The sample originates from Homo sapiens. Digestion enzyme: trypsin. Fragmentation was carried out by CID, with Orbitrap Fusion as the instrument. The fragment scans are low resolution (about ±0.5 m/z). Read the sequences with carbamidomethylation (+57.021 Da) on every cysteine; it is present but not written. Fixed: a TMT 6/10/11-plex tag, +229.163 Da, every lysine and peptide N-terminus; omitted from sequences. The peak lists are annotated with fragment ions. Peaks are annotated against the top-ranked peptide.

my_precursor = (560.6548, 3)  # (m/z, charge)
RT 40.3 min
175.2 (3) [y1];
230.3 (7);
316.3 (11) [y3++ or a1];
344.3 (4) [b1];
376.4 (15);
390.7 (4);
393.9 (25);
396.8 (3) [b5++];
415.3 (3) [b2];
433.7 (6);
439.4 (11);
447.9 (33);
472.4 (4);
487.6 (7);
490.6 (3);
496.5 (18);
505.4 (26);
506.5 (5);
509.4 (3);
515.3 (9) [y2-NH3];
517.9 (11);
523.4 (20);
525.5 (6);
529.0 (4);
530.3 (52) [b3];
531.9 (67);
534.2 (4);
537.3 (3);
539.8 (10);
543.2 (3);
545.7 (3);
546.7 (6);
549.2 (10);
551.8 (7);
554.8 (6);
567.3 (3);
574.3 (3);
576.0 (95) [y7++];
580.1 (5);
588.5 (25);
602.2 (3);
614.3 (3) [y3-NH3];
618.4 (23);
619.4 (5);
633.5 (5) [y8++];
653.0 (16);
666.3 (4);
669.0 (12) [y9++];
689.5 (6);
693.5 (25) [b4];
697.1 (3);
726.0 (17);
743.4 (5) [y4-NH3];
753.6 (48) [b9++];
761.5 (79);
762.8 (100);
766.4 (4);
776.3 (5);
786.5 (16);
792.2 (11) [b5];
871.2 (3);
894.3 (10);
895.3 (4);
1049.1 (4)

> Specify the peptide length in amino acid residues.
The peptide has 10 residues.

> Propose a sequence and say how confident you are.
NADYVQEVKR, strong

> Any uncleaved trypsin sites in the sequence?
1 altogether: after K9.

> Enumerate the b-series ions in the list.
b1, b2, b3, b4, b5 and b9.

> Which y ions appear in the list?
y1, y7, y8 and y9.